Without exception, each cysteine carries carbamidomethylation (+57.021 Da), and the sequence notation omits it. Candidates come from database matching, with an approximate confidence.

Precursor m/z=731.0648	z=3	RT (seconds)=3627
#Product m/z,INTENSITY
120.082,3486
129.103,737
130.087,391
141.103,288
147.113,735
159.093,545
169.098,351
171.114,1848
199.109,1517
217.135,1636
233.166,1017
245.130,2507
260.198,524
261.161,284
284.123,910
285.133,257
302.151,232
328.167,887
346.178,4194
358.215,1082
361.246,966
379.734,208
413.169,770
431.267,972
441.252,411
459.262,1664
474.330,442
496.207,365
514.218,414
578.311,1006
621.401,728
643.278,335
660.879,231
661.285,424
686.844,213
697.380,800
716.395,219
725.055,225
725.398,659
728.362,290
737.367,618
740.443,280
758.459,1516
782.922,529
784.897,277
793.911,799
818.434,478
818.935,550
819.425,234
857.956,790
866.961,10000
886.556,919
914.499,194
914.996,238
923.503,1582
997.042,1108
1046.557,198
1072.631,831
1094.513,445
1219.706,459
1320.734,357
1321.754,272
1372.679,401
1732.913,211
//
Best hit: TPFLPADETFWKHFLTLK
Chance of being right: 99%
Lower-ranked matches: none
Mods: none | Molecular formula: C108H155N23O26 | Calculated mass: 2190.1514 Da | Mass error: +9.7 ppm | Share of listed intensity explained: 89% | Bonds covered: 17 of 17 | Source protein: C-C chemokine receptor-like 2 (CCRL2, O00421) | Location: 186-203 | Species: Homo sapiens | Stretches of unproven order: none
Annotation: 866.961 y14 2+; 346.178 b3; 120.082 imm. F; 245.130 PF internal; 171.114 a2; 459.262 b4; 217.135 PF-CO internal; 923.503 y15 2+; 199.109 b2; 758.459 y6; 997.042 y16 2+; 358.215 PFL internal; 233.166 FL-CO internal; 431.267 a4; 361.246 y3; 886.556 y7; 284.123 PAD internal; 328.167 b3-H2O; 1072.631 y8; 697.380 y17 3+; 857.956 y14-H2O 2+; 413.169 PADE internal; 129.103 y1-H2O; 147.113 y1; 621.401 y5; 725.398 y11 2+; 818.935 y13 2+ M+1; 159.093 imm. W; 782.922 y12 2+; 260.198 y2; 818.434 y13 2+; 1219.706 y9; 474.330 y4; 661.285 PADETF internal; 514.218 PADET internal; 441.252 b4-H2O; 130.087 y1-NH3; 169.098 PA internal; 141.103 PA-CO internal; 261.161 FL internal; 740.443 y6-H2O; 914.996 y15-NH3 2+; 660.879 y10 2+; 725.055 parent-H2O 3+; 716.395 y11-H2O 2+; 1732.913 y14; 379.734 y6 2+; 914.499 y15-H2O 2+

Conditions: Sample: Homo sapiens. Protease for the digest: trypsin. Dissociation method: HCD.